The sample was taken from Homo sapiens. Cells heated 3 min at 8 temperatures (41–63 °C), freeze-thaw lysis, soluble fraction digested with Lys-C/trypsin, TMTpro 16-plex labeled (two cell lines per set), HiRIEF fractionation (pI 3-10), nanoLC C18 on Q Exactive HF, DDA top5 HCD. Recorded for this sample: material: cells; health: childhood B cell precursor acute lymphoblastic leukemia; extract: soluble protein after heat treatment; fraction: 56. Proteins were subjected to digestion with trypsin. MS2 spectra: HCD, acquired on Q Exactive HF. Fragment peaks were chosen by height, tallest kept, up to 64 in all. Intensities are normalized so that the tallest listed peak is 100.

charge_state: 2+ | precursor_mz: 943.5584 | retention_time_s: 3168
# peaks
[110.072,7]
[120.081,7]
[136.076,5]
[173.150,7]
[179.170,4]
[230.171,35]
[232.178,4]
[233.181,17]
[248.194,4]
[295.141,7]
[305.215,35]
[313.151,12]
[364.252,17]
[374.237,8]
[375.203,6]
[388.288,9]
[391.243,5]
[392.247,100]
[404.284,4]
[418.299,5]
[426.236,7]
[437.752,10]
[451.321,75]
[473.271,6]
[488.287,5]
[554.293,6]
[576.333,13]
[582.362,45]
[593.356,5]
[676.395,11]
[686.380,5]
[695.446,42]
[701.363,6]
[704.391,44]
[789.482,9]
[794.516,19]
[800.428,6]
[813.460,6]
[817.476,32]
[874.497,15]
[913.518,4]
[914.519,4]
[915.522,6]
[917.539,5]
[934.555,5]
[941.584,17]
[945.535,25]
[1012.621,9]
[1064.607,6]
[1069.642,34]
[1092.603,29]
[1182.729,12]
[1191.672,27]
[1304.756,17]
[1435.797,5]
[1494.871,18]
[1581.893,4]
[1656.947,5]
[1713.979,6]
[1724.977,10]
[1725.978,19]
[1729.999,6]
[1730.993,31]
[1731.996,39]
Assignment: (tmtpro)-SPSQIGAFVLMK(tmtpro)
Assignment confidence: confident, 99%
Other candidates: n/a
Mods: a TMTpro tag on the N-terminus and a TMTpro tag on K12 | Formula: C74[13C]14H146N16[15N]4O22S | Calculated mass: 1885.0992 Da | Error: +1.6 ppm | Explained intensity: 71% | From protein: Stress-70 protein, mitochondrial (HSPA9, P38646) | Protein positions: 162-173 | Species: Homo sapiens | Neutral mass: 1885.102 Da
Fragment ions: 120.08 imm F, 295.14 internal PSQ-H2O, 305.22 tag ion, 313.15 internal PSQ, 364.25 a1, 375.20 internal GAFV, 392.25 b1, 426.24 internal PSQI, 451.32 y1, 554.29 internal PSQIGA, 576.33 b3, 582.36 y2, 676.40 a4, 686.38 b4-H2O, 695.45 y3, 704.39 b4, 789.48 a5, 794.52 y4, 817.48 b5, 874.50 b6, 917.54 a7, 934.56 p-H2O(2+), 941.58 y5, 945.54 b7, 1012.62 y6, 1064.61 a8, 1069.64 y7, 1092.60 b8, 1182.73 y8, 1191.67 b9, 1304.76 b10, 1435.80 b11, 1494.87 y11